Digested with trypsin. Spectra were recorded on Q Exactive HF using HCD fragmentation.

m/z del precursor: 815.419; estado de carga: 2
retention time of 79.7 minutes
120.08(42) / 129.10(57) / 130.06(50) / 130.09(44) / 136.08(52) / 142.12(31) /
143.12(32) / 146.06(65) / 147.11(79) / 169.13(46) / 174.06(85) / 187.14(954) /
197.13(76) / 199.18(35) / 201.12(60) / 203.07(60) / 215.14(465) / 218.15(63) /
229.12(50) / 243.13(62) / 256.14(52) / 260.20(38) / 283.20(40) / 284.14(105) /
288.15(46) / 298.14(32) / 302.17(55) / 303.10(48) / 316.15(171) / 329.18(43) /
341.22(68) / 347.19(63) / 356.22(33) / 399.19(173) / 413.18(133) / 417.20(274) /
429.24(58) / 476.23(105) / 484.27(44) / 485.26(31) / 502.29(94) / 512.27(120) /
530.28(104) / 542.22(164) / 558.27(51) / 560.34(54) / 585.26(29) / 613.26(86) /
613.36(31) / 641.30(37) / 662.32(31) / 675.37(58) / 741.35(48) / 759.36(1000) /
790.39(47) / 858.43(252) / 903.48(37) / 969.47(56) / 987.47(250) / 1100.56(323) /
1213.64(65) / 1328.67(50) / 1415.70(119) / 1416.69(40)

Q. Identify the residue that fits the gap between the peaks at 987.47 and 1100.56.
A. Gap 113.09: leucine or isoleucine (L/I), residue mass 113.08.

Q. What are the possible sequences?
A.
#1 TLSDIIEVPWEEAK, probability 99%

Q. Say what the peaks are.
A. [(759.36, "y6"), (187.14, "a2"), (215.14, "b2"), (1100.56, "y9"), (417.20, "b4"), (858.43, "y7"), (987.47, "y8"), (399.19, "b4-H2O"), (316.15, "int. LSD"), (542.22, "int. PWEE"), (413.18, "int. PWE"), (512.27, "b5-H2O"), (1415.70, "y12"), (476.23, "y4"), (284.14, "int. PW"), (530.28, "b5"), (502.29, "a5"), (613.26, "int. PWEEA"), (147.11, "y1"), (197.13, "b2-H2O"), (1213.64, "y10"), (218.15, "y2"), (347.19, "y3"), (243.13, "int. IE"), (201.12, "y2-NH3"), (203.07, "int. SD"), (429.24, "int. LSDI"), (129.10, "y1-H2O"), (969.47, "y8-H2O"), (302.17, "b3"), (256.14, "int. PW-CO"), (229.12, "int. DI"), (1328.67, "y11"), (741.35, "y6-H2O"), (130.09, "y1-NH3"), (329.18, "y3-H2O"), (356.22, "int. IIE"), (298.14, "int. LSD-H2O"), (662.32, "y5")]

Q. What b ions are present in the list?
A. b2, b3, b4 and b5.

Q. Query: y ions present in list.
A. y1, y2, y3, y4, y5, y6, y7, y8, y9, y10, y11 and y12.

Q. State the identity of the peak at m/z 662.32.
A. m/z 662.32 corresponds to y5, i.e. the last 5 residues (WEEAK), charge 1+.

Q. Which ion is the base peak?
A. At m/z 759.36 the ion is y6, which denotes the last 6 residues (PWEEAK), charge 1+.